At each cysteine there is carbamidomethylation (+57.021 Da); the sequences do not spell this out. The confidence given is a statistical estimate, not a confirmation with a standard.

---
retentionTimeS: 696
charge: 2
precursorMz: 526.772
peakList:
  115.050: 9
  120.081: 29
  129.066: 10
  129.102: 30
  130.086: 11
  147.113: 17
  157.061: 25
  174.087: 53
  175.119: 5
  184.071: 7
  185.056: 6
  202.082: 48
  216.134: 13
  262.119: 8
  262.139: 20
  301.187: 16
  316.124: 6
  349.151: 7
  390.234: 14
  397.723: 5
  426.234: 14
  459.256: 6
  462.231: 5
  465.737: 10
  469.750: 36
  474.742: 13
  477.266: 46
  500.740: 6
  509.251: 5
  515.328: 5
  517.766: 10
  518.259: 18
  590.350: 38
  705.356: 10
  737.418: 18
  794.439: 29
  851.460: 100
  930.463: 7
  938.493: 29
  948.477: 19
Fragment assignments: 147.113: y1, 262.139: y2, 390.234: y3, 477.266: y4, 590.350: y5, 737.418: y6, 794.439: y7, 397.723: y7++, 851.460: y8, 426.234: y8++, 938.493: y9, 469.750: y9++, 202.082: b2, 316.124: b4, 129.102: y1-H2O, 130.086: y1-NH3, 459.256: y4-H2O, 184.071: b2-H2O, 185.056: b2-NH3, 174.087: a2, 517.766: prec-H2O++, 518.259: prec-NH3++, 115.050: internal GG, 216.134: internal SK, 262.119: internal GGF, 349.151: internal SGGF, 120.081: Imm-F
Best match: NSGGFLSKDK
Match probability: 99%
Lower-ranked matches: n/a
Monoisotopic mass: 1051.5298 Da | Share of listed intensity explained: 82% | Protein's organism: Homo sapiens | Residues the ladder does not order: none

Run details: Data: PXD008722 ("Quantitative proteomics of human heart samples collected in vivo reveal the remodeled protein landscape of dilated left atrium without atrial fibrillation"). Organism(s): Homo sapiens. Recorded for this sample: material: right atrium biopsy; clinical group: mitral valve regurgitation; fraction: 1. The digesting enzyme was trypsin. Instrument: Q Exactive, HCD.